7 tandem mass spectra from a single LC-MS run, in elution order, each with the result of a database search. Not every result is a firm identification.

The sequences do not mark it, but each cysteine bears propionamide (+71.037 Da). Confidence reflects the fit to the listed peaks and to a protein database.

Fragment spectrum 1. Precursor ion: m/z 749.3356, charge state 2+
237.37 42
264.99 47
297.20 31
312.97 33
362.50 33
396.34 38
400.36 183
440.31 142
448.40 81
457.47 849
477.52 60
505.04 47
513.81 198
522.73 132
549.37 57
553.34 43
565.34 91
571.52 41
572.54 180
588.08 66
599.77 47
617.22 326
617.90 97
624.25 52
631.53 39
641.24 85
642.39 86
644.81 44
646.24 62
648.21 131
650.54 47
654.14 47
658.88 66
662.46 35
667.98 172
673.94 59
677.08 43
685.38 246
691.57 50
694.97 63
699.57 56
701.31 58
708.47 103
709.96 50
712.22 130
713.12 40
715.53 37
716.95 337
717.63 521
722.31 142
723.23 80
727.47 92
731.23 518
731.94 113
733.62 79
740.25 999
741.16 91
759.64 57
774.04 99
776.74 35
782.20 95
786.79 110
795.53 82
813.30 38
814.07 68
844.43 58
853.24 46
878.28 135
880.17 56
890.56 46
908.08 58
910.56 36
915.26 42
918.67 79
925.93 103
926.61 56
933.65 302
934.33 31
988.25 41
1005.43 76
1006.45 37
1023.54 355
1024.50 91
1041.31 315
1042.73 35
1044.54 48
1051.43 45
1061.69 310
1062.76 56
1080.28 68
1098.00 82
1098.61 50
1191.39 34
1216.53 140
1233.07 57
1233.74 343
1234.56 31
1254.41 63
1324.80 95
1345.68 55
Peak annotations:
y3 +PQR: 400.36
y4 +G: 457.47
y5 +D: 572.54
y6 +L: 685.38
y7 +T: 786.79
y8 +M(ox): 933.65
y9 +Q: 1061.69
y11 +GD: 1233.74
y11(2+): 617.22
y12(2+) +T: 667.98
b5: 565.34
b6 +M(ox): 712.22
b8 +TL: 926.61
b9 +D: 1041.31
b10 +G: 1098.61
y4-NH3: 440.31
b7-H2O: 795.53
b9-H2O: 1023.54
a2: 237.37
p-H2O(2+): 740.25
b6 isotope: 713.12
b9-H2O isotope: 1024.50
y9 isotope: 1062.76
y11 isotope: 1234.56
Top hit: YTGDQM(ox)TLDGPQR (very strong, 99%)
Mods: oxidation on M6; Backbone bonds with an ion: 9 of 12; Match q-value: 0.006; Protein: Glyceraldehyde-3-phosphate dehydrogenase (gap, A0A4P9CD46); Order not shown by the fragments: G3-D4, P11-R13

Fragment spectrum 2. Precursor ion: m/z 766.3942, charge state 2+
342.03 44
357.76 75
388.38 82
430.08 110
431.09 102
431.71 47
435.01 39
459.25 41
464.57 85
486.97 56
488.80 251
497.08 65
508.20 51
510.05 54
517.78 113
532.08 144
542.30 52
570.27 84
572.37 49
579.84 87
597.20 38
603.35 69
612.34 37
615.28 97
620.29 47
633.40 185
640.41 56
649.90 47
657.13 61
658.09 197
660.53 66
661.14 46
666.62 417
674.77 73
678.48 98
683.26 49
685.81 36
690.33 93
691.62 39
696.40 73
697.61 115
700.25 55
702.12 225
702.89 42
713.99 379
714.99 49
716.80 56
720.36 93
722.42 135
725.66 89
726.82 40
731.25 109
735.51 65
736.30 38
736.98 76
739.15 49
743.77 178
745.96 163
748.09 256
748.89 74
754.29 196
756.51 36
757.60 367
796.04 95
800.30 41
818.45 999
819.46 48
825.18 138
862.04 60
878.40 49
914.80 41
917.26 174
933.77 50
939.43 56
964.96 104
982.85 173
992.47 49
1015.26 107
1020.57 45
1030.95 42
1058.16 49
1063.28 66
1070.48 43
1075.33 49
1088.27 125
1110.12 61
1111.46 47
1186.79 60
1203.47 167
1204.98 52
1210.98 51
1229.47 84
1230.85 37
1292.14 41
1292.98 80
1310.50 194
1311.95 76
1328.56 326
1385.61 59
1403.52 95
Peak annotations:
y6: 532.08
y7 +T: 633.40
y8 +G: 690.33
y10 +GA: 818.45
y11 +V: 917.26
y13 +GN: 1088.27
y14 +N(deam): 1203.47
y15(2+) +Q: 666.62
b7: 713.99
b14: 1229.47
b15 +V: 1328.56
b16 +G: 1385.61
y10-H2O: 800.30
y13-H2O: 1070.48
b6-H2O: 597.20
b8-NH3: 754.29
b9-NH3: 825.18
b13-NH3: 1111.46
b15-H2O: 1310.50
b6 or y7-H2O: 615.28
p-H2O(2+): 757.60
b7 isotope: 714.99
y10 isotope: 819.46
Top hit: SIQN(deam)GNVGAGTGATVGK (very strong, 98%)
Mods: deamidation on N4; Backbone bonds with an ion: 11 of 16; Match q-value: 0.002; Protein: Peptidase S58 family protein (CPZ25_009640, A0A2A5T8F0); Order not shown by the fragments: S1-I2, G5-N6, G8-A9, G12-T14

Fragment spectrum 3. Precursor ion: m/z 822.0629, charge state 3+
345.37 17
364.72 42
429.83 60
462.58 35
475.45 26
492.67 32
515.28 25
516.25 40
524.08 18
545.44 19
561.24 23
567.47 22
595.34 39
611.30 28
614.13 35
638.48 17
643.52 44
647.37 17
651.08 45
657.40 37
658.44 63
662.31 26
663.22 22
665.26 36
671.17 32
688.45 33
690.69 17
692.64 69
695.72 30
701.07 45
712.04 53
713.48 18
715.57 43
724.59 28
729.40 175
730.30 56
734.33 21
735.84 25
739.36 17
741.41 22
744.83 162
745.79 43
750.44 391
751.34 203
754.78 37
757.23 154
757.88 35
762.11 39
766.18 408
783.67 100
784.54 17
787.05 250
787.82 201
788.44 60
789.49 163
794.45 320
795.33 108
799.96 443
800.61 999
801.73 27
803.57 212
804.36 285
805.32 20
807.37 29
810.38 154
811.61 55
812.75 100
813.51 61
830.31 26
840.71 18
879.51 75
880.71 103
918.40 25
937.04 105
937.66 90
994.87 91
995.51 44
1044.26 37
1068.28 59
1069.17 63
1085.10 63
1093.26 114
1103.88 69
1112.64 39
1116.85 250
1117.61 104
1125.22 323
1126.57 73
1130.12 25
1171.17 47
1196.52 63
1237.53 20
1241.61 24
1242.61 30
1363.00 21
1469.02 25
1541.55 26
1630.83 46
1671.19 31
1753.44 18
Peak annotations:
y5: 515.28
y12(2+): 658.44
y13(2+) +N: 715.57
y14(2+) +T: 766.18
y16(2+) +VK: 879.51
y17(2+) +D: 937.04
y18(2+) +D: 994.87
y19(2+) +M(ox): 1068.28
y20(2+) +N: 1125.22
y20(3+): 750.44
y21(3+) +V: 783.67
b7: 804.36
b14(2+): 803.57
b14-H2O(2+): 794.45
b7 isotope: 805.32
Top hit: NVNM(ox)DDVKTNESEIEGRPTAAR picked at isotope +2 (strong, 90%)
Mods: oxidation on M4; Backbone bonds with an ion: 12 of 21; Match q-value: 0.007; Protein: Protein translocase subunit SecA (secA, A0A4P9CCC2); Order not shown by the fragments: E11-I14, E15-R17, P18-R22

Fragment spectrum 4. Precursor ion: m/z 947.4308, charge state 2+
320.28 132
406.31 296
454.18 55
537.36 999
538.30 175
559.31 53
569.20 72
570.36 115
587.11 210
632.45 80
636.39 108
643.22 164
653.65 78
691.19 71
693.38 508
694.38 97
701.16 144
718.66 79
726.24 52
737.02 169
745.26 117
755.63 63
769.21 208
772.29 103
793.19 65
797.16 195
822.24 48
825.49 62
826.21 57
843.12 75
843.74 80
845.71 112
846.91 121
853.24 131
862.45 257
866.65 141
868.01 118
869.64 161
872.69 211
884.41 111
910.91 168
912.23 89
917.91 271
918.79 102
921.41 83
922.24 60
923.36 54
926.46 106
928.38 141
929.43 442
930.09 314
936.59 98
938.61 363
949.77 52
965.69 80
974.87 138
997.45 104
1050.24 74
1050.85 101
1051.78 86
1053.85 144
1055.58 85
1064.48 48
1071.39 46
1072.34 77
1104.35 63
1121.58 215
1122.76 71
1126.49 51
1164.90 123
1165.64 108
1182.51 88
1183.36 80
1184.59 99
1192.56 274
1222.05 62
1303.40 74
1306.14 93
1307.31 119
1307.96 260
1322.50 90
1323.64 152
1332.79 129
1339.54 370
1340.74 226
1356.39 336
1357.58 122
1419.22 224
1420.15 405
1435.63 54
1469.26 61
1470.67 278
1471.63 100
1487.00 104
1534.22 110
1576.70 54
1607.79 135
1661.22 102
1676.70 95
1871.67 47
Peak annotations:
y3 +CGR: 406.31
y4 +M: 537.36
y5 +V: 636.39
y6 +G: 693.38
y7 +E: 822.24
y8 +N: 936.59
y10 +AN: 1121.58
y11 +A: 1192.56
b6: 587.11
b8 +NA: 772.29
b11 +ANN: 1071.39
b14 +EGV: 1356.39
b6-H2O: 569.20
b8-NH3: 755.63
b9-H2O: 825.49
b12-H2O: 1182.51
b14-NH3: 1339.54
b15-NH3: 1470.67
a6: 559.31
y4 isotope: 538.30
y6 isotope: 694.38
y10 isotope: 1122.76
b12-H2O isotope: 1183.36
b14-NH3 isotope: 1340.74
b14 isotope: 1357.58
b15-NH3 isotope: 1471.63
Top hit: AVSTDINAANNEGVMCGR picked at isotope +1 (weak, 60%); else AVSTDINAAN(deam)NEGVMCGR (very weak, 20%); else AVSTDIN(deam)AANNEGVMCGR (very weak, 15%)
The 1 Da shift has two readings: isotope or deamidation.
Protein: 4Fe-4S dicluster domain-containing protein (CPZ25_006590, A0A4P9C6H4)

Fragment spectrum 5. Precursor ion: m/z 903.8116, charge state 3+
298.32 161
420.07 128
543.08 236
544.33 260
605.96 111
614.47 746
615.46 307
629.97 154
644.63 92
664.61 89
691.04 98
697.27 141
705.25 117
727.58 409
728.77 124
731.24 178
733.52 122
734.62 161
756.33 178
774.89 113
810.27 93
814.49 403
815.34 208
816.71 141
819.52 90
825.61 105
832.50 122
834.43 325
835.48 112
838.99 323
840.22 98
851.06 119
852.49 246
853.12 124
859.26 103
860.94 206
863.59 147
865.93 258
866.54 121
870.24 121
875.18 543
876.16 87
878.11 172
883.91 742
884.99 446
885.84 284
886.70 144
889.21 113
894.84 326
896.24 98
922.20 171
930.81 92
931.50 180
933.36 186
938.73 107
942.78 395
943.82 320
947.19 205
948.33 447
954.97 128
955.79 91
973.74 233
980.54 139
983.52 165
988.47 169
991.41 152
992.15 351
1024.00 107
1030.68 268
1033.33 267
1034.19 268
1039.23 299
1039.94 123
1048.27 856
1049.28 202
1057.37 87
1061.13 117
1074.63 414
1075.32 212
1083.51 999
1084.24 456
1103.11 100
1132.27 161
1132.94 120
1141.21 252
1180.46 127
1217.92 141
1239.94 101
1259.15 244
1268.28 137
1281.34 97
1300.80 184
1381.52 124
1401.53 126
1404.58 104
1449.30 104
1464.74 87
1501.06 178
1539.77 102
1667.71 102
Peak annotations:
y6: 614.47
y7 +I: 727.58
y8 +S: 814.49
y9 +Q: 942.78
y13: 1300.80
y16(2+) +KEY: 860.94
y18(2+) +GD: 947.19
y20(2+) +AT: 1033.33
y22(2+) +TD: 1141.21
b6: 644.63
b8 +AT: 816.71
b10 +GD: 988.47
b13(2+) +KEY: 705.25
b16(2+) +TGT: 834.43
b17(2+) +V: 883.91
b18(2+) +Q: 948.33
b20(2+) +SI: 1048.27
b21(2+) +A: 1083.51
b16-H2O(2+): 825.61
b17-H2O(2+): 875.18
b20-H2O(2+): 1039.23
b21-H2O(2+): 1074.63
b22(2+) or y22-H2O(2+): 1132.27
y6 isotope: 615.46
y7 isotope: 728.77
y8 isotope: 815.34
Top hit: VSIKTDATGDKEYTGTVQSIAPTAVR picked at isotope +1 (very strong, 99%)
Mods: none; Backbone bonds with an ion: 11 of 25; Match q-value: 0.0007; Protein: YknX-like beta-barrel domain-containing protein (CPZ25_001390, A0A4V1GLJ6); Order not shown by the fragments: V1-K4, T5-D6, A7-T8, G9-D10, K11-Y13, T14-T16, P22-R26

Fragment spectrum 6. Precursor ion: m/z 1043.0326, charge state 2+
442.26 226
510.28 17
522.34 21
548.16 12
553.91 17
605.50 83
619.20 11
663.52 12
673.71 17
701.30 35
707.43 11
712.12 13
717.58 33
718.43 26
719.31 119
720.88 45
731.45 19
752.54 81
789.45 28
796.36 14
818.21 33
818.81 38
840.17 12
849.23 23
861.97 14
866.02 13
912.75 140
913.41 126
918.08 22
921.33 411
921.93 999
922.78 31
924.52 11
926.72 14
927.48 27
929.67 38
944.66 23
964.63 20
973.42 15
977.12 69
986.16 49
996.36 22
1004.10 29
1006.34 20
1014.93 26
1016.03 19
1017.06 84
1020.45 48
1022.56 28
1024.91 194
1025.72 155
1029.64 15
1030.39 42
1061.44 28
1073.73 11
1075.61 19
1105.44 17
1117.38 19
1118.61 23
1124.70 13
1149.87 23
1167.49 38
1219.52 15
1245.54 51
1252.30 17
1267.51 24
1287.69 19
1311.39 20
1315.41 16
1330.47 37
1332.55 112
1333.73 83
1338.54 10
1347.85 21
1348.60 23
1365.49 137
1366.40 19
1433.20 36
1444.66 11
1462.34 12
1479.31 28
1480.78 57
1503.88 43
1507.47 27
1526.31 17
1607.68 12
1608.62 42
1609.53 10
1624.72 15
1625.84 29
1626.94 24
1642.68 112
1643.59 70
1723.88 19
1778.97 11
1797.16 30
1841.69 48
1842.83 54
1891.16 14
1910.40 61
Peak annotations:
y4: 442.26
y5 +Y: 605.50
y10: 1118.61
y14: 1503.88
y18(2+): 921.93
y19(2+) +Q: 986.16
b12: 1167.49
b14 +VV: 1365.49
b15 +N(deam): 1480.78
y9-NH3: 1030.39
b9-NH3: 849.23
b11-H2O: 1020.45
b14-H2O: 1347.85
b14-NH3: 1348.60
b16-H2O: 1625.84
b8 or y14(2+): 752.54
y18-H2O(2+) or y18-NH3(2+): 913.41
b14 isotope: 1366.40
b16-H2O isotope: 1626.94
Top hit: NQPGGQAVNTAEVVN(deam)YPGIR (moderate, 80%); else NQPGGQAVNTAEVVNYPGIR picked at isotope +1 (very weak, 5%)
The 1 Da shift has two readings: isotope or deamidation.
Protein: FAD-binding protein (CPZ25_014275, A0A4P9CA20)

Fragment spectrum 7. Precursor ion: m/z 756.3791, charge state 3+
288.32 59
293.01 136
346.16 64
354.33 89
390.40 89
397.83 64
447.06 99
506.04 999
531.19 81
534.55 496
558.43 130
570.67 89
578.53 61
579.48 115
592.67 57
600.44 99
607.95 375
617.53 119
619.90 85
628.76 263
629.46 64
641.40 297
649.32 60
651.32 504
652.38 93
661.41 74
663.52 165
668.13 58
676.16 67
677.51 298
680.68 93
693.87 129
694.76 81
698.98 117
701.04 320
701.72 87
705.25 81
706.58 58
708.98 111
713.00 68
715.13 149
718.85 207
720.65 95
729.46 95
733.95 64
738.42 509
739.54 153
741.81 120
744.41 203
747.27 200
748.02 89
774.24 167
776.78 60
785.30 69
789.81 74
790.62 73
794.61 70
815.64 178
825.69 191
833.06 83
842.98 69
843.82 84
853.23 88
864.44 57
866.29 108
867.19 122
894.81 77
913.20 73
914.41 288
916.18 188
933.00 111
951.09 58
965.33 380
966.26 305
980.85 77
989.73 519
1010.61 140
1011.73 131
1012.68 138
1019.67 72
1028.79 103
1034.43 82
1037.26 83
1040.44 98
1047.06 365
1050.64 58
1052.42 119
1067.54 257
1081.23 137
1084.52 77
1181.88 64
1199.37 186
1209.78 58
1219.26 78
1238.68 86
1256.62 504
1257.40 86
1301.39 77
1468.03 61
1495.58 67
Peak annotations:
y8: 913.20
y9 +P: 1010.61
y9(2+): 506.04
y10 +G: 1067.54
y10(2+): 534.55
y11(2+) +M(ox): 607.95
y12 +S: 1301.39
y12(2+): 651.32
y13(2+) +V: 701.04
y18(3+): 641.40
y20(2+) +TG: 1040.44
b9: 866.29
b10 +V: 965.33
b11 +S: 1052.42
b12 +M(ox): 1199.37
b12(2+): 600.44
b13 +G: 1256.62
b13(2+): 628.76
b14(2+) +P: 677.51
b16(2+) +PQ: 789.81
b17(2+) +A: 825.69
b11-H2O: 1034.43
b13-H2O(2+): 619.90
b20(2+) or y19(2+): 989.73
Top hit: DATGAHITVVSM(ox)GPPQADDVLR picked at isotope +1 (very strong, 99%)
Mods: oxidation on M12; Backbone bonds with an ion: 10 of 21; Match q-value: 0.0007; Protein: Electron transfer flavoprotein small subunit (CPZ25_015215, A0A4P9CAI9); Order not shown by the fragments: D1-A2, T3-G4, A5-V9, P15-Q16, D18-R22

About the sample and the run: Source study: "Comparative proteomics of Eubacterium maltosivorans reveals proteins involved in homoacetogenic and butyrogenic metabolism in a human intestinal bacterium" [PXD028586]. The sample comes from Eubacterium maltosivorans. Sample details: material: cells; time: late exponential phase. The peptides come from proteins digested with trypsin. MS2 spectra: CID, acquired on LTQ Orbitrap. Fragment tolerance: 0.5 m/z.